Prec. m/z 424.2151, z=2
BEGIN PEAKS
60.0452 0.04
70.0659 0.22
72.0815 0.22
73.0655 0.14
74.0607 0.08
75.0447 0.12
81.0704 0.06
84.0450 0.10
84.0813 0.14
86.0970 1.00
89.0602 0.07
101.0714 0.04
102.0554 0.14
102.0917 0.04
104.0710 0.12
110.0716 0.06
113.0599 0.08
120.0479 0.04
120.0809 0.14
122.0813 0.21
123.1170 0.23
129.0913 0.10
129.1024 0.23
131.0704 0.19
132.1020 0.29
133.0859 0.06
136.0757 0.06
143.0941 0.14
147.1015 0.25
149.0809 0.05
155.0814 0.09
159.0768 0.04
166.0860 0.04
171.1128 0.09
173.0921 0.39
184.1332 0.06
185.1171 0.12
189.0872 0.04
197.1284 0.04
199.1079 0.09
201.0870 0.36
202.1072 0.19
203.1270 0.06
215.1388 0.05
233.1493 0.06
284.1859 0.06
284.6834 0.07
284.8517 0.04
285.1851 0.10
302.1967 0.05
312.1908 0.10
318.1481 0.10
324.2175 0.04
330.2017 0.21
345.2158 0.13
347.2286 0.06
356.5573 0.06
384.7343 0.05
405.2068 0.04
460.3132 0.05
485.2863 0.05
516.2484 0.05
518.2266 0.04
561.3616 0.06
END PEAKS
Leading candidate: AELGM[Oxidation]PTL (probable)
Modified residues: oxidation on M5 | Formula: C36H62N8O13S | Theoretical neutral mass: 846.4157 Da | Share of listed intensity explained: 41% | Backbone bonds with an ion: 4 of 7 | Taxon: Homo sapiens | Order taken from the database: A1-E2, L3-M5
Labelled peaks: 132.1020 = y1; 233.1493 = y2; 330.2017 = y3; 201.0870 = b2; 518.2266 = b5; 215.1388 = y2-H2O; 312.1908 = y3-H2O; 516.2484 = y5-H2O; 173.0921 = a2; 318.1481 = int. LGM[Oxidation]; 70.0659 = immonium P; 74.0607 = immonium T; 84.0450 = immonium E-H2O; 86.0970 = immonium L/I; 102.0554 = immonium E

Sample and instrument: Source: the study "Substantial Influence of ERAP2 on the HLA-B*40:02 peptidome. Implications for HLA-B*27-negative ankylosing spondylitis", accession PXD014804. Source species: Homo sapiens. Conditions of this sample: strain: HMy2.C1R transfected with HLA-B*40:02; material: B lymphoblastoid cells; extract: HLA class I-bound peptides (W6/32 immunoaffinity, acid elution). Digestion enzyme: none used. Recorded with HCD fragmentation (instrument: Q Exactive).